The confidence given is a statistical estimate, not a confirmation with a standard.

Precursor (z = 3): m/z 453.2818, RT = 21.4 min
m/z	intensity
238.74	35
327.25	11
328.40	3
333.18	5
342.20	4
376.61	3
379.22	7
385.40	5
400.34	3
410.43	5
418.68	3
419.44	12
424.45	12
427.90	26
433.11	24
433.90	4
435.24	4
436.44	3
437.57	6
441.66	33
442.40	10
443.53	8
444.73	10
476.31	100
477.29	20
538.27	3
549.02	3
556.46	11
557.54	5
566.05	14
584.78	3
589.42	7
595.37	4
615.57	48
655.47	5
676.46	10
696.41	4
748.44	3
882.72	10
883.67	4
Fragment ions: y3 +GFR 379.22; y4 +P 476.31; y4++ 238.74; y5 +I 589.42; y6 +S 676.46; y10++ 566.05; y11++ +V 615.57; b3 +KVV 327.25; b7++ 385.40; b8 +I 882.72; b8++ 441.66; b8-H2O++ 433.11; y4 13C 477.29; b8 13C 883.67
Ranked matches:
- KVVKQVSIPGFR [0.99]
Modified residues: none
Elemental formula: C63H108N18O15
Calculated mass: 1356.8242 Da
Error: -0.4 ppm
Cleavages seen: 7 of 11
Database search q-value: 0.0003
Taxon: Bacillus subtilis
Observed mass: 1356.824 Da

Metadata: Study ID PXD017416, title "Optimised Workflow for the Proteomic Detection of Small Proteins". Sample organism: Bacillus subtilis subsp. subtilis str. 168. Experimental condition: strain: 168 trp+; material: cells (intracellular proteins); extract: Arg-C digest; method: LTQ Orbitrap Elite, CID. MS/MS fragmentation: CID. Low-resolution MS/MS; allow 0.5 m/z on fragment masses.